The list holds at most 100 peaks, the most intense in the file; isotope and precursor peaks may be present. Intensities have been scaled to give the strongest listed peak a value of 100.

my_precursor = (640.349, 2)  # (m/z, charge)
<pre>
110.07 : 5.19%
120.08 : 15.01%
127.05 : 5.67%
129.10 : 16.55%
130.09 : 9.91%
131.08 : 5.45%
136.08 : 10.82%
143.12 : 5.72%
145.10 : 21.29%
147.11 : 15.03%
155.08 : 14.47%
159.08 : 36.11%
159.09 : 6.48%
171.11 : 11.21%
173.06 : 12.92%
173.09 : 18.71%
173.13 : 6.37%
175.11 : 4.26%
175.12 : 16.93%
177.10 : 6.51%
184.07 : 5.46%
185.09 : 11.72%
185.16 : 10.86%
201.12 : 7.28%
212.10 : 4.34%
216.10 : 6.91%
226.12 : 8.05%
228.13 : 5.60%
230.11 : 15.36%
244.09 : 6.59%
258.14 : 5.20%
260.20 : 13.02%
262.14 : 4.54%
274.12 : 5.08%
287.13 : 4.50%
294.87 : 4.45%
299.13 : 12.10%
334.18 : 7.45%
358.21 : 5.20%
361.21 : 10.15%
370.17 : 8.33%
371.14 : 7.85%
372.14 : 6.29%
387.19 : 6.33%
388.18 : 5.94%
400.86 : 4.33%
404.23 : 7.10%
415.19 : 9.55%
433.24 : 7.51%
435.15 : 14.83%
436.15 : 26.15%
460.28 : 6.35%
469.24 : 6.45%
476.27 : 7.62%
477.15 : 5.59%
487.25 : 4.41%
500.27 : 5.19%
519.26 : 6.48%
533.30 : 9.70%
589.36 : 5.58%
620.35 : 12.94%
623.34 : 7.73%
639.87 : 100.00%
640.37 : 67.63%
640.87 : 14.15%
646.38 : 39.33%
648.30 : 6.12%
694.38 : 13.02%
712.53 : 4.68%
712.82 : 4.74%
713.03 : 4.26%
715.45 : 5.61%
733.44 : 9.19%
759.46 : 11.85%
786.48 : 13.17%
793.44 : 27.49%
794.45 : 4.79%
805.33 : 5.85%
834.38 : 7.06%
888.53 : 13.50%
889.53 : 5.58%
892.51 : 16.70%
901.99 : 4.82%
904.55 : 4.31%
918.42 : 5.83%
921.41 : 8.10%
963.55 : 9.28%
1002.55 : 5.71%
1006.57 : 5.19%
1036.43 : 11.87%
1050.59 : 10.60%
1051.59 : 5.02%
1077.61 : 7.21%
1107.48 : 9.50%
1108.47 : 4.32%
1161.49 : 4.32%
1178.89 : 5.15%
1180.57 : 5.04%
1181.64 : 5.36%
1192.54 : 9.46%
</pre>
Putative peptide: TGASAVVAYVVDK, probability 99%
Mods: none | Protein: Adenylate cyclase (A0A0F7SR48) | Position in protein: 1502-1514 | Organism: Phaffia rhodozyma | Precursor neutral mass: 1278.683 Da
Peaks accounted for: y1-H2O = 129.10, y1-NH3 = 130.09, a2 = 131.08, imm(Y) = 136.08, y1 = 147.11, b2 = 159.08, b3-H2O = 212.10, internal GAS = 216.10, b3 = 230.11, internal SAV = 258.14, y2 = 262.14, internal GASA = 287.13, b4-H2O = 299.13, internal VAY = 334.18, y3 = 361.21, b5-H2O = 370.17, b5 = 388.18, internal VVAY = 433.24, y4 = 460.28, b6-H2O = 469.24, b6 = 487.25, y5 = 623.34, y6 = 694.38, y7 = 793.44, y7 isotope = 794.45, y8 = 892.51, y9 = 963.55, y10 = 1050.59, y10 isotope = 1051.59

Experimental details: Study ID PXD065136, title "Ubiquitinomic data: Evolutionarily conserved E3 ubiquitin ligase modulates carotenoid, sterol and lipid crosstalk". Origin (species): Phaffia rhodozyma. Sample details: strain: CBS 6938; material: cells; time: 12 h culture; extract: K-ε-GG ubiquitin remnant peptide enrichment. Proteolytic enzyme: trypsin. Acquisition details: instrument Q Exactive HF-X, fragmentation HCD.